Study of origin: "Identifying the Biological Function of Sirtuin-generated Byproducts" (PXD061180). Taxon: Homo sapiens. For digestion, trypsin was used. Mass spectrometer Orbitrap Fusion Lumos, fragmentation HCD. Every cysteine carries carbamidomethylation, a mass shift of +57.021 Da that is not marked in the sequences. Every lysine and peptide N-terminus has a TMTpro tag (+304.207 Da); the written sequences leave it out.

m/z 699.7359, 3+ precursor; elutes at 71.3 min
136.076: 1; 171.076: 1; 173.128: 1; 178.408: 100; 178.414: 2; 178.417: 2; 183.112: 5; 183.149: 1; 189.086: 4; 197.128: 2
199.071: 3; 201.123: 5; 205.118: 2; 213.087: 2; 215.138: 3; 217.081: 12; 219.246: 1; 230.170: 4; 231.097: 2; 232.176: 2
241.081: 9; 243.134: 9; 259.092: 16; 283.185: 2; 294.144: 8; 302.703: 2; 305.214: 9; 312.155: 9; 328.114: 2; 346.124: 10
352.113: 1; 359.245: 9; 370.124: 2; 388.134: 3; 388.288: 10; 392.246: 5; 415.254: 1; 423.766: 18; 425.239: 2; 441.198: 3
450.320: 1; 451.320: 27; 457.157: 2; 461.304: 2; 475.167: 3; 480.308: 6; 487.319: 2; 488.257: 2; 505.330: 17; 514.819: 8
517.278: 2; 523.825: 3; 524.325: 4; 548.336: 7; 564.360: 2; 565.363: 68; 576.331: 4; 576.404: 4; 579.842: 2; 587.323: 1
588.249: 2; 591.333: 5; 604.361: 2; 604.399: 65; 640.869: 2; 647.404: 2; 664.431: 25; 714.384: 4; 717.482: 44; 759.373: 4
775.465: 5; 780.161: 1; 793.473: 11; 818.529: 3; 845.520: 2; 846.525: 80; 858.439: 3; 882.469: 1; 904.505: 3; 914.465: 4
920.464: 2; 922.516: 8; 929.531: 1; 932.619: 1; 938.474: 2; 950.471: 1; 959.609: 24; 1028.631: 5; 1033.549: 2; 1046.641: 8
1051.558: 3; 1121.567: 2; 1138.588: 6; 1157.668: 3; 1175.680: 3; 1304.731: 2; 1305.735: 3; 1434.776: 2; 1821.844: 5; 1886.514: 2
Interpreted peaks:
* 173.128 = int IS-CO
* 183.112 = int IS-H2O
* 189.086 = int SE-CO
* 199.071 = int SE-H2O
* 201.123 = int IS
* 215.138 = int IE-CO
* 217.081 = int SE
* 231.097 = int EE-CO
* 241.081 = int EE-H2O
* 243.134 = int IE
* 259.092 = int EE
* 283.185 = y2(2+)
* 305.214 = cleaved tag
* 328.114 = int SEE-H2O
* 346.124 = int SEE
* 370.124 = int EEE-H2O
* 388.134 = int EEE
* 392.246 = b1
* 451.320 = y1
* 475.167 = int SEEE
* 487.319 = b2-H2O
* 505.330 = b2
* 517.278 = y6-H2O(2+)
* 548.336 = y2-NH3
* 565.363 = y2
* 576.404 = a3
* 604.399 = b3
* 647.404 = y3-NH3
* 664.431 = y3
* 717.482 = b4
* 775.465 = y4-H2O
* 793.473 = y4
* 818.529 = a5
* 846.525 = b5
* 904.505 = y5-H2O
* 922.516 = y5
* 959.609 = b6
* 1028.631 = b7-H2O
* 1033.549 = y6-H2O
* 1046.641 = b7
* 1051.558 = y6
* 1121.567 = y7-NH3
* 1138.588 = y7
* 1157.668 = b8-H2O
* 1175.680 = b8
* 1304.731 = b9
* 1305.735 = b9 isotope
First choice: SLVIEISEEEVNK
Reliability: 99%
PTMs: only the fixed ones | Elemental formula: C80[13C]14H159N17[15N]4O31 | Calculated monoisotopic mass: 2096.1862 Da | Explained intensity: 67% | Bond coverage: 12 of 12 | Protein: Structural maintenance of chromosomes protein 4 (SMC4, Q9NTJ3) | Protein positions: 766-778 | Taxon: Homo sapiens